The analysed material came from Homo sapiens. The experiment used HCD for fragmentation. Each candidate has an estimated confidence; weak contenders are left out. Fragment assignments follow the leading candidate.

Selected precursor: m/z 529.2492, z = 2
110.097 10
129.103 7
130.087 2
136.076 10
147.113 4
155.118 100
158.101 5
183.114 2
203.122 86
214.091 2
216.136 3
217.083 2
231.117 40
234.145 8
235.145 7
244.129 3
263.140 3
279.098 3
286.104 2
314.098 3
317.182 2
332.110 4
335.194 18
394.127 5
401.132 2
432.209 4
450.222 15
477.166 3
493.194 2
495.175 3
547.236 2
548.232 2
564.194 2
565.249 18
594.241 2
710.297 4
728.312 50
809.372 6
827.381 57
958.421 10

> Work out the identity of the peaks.
m/z 147.113: y1 +K
m/z 234.145: y2 +S
m/z 335.194: y3 +T
m/z 450.222: y4 +D
m/z 565.249: y5 +D
m/z 728.312: y6 +Y
m/z 827.381: y7 +V
m/z 958.421: y8 +M
m/z 231.117: b2 +VM
m/z 129.103: y1-H2O
m/z 130.087: y1-NH3
m/z 216.136: y2-H2O
m/z 317.182: y3-H2O
m/z 432.209: y4-H2O
m/z 547.236: y5-H2O
m/z 710.297: y6-H2O
m/z 809.372: y7-H2O
m/z 203.122: a2
m/z 217.083: int DT
m/z 235.145: int VY-CO
m/z 263.140: int VY
m/z 279.098: int YD
m/z 314.098: int DDT-H2O
m/z 332.110: int DDT
m/z 394.127: int YDD
m/z 493.194: int VYDD
m/z 495.175: int YDDT
m/z 136.076: imm(Y)

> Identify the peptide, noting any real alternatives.
VMVYDDTSK
Certainty: 99%

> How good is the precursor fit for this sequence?
Referenced to the computed m/z of 529.2472, the error is +3.9 ppm.